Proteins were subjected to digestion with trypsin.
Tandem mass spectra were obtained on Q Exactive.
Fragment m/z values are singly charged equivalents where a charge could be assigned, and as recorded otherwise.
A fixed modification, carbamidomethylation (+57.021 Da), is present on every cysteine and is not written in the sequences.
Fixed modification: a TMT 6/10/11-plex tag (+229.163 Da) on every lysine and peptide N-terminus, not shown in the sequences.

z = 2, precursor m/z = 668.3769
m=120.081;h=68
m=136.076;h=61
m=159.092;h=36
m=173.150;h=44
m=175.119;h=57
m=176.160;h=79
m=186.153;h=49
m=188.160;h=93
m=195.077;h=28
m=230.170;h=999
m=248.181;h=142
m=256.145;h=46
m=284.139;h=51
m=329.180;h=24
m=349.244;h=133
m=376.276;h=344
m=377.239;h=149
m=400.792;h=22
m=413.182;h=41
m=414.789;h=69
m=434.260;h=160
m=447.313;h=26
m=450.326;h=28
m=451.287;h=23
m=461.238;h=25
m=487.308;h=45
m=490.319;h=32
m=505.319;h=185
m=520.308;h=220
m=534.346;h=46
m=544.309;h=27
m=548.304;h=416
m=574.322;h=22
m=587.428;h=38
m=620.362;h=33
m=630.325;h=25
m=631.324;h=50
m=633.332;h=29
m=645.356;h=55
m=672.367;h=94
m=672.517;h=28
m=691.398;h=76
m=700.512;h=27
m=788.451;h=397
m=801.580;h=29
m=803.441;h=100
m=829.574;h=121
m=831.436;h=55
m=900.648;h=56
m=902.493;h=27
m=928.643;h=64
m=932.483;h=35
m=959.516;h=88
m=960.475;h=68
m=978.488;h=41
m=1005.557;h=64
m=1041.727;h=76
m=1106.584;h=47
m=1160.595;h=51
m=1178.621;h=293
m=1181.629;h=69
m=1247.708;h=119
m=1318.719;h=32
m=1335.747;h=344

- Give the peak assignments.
  376.28 y1 | 505.32 y2 | 691.40 y3 | 788.45 y4 | 902.49 y5 | 959.52 y6 | 377.24 b1 | 434.26 b2 | 548.30 b3 | 645.36 b4 | 831.44 b5 | 960.48 b6 | 487.31 y2-H2O | 349.24 a1 | 520.31 a3 | 803.44 a5 | 932.48 a6 | 1335.75 parent | 413.18 PWE internal | 120.08 imm(F) | 159.09 imm(W) | 230.17 whole tag

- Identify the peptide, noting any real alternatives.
  FGNPWEK (near certain, 99%)